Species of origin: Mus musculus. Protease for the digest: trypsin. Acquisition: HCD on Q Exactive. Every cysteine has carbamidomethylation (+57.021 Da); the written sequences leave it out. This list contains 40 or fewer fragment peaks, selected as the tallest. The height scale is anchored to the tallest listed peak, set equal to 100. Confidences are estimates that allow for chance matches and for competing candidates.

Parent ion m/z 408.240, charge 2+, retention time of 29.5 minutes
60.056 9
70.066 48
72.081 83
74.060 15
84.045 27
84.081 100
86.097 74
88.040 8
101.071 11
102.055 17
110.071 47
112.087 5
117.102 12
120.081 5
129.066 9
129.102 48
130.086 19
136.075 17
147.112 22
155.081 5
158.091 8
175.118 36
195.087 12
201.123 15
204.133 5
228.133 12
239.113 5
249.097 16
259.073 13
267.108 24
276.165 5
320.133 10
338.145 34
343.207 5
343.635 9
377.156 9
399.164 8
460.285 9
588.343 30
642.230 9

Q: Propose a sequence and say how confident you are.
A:
* VQQALTR, 98%

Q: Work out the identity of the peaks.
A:
V immonium 72.08
T immonium 74.06
Q-NH3 immonium 84.05
L/I immonium 86.10
Q immonium 101.07
R-NH3 immonium 112.09
y1-NH3+ 158.09
y1+ 175.12
b2+ 228.13
y2+ 276.17
y4+ 460.29
y5+ 588.34

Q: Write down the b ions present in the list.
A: b2.

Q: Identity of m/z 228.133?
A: The peak at m/z 228.133 is b2+: the first 2 residues (VQ), charge 1+.

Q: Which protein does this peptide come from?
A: Centrosomal protein of 170 kDa protein B (Cep170b, Q80U49), residues 1092 to 1098.

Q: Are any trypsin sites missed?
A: No.